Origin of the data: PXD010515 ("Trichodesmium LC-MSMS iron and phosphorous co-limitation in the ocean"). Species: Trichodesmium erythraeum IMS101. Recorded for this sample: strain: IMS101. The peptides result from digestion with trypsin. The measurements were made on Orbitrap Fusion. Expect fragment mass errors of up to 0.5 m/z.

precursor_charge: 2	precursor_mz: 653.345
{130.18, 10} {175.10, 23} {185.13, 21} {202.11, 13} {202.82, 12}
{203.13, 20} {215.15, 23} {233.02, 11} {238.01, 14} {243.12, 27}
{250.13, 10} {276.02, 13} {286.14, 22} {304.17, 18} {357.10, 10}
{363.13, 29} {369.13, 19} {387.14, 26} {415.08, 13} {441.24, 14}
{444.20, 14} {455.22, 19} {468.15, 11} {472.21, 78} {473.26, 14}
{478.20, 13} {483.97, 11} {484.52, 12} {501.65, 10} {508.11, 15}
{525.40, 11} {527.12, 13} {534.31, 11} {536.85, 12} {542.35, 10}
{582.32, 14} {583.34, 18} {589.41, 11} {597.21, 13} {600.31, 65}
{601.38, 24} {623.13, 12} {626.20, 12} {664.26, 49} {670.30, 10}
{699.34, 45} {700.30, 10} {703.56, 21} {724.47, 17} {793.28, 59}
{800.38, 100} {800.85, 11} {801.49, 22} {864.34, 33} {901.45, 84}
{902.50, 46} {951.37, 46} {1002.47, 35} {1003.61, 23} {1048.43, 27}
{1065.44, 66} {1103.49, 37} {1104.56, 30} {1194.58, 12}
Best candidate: MATTTTVQPLSR
ID confidence: 0.99
Mods: none
Molecular formula: C54H96N16O19S
Calculated mass: 1304.6758 Da
Matched intensity: 48%
Cleavages seen: 8 of 11
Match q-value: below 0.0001
Organism: Trichodesmium erythraeum
Residues whose order the peaks leave open: M1-A2, P9-S11
Annotated peaks:
ion	m/z
y7	800.38
y8	901.45
y4	472.21
y5	600.31
y8 13C	902.50
y6	699.34
y10	1103.49
y9	1002.47
y10 13C	1104.56
b4-H2O	387.14
y5 13C	601.38
y1	175.10
y9 13C	1003.61
b3-H2O	286.14
b2	203.13
y4-NH3	455.22
b3	304.17
y4 13C	473.26
a3	276.02
a5	478.20
y6 13C	700.30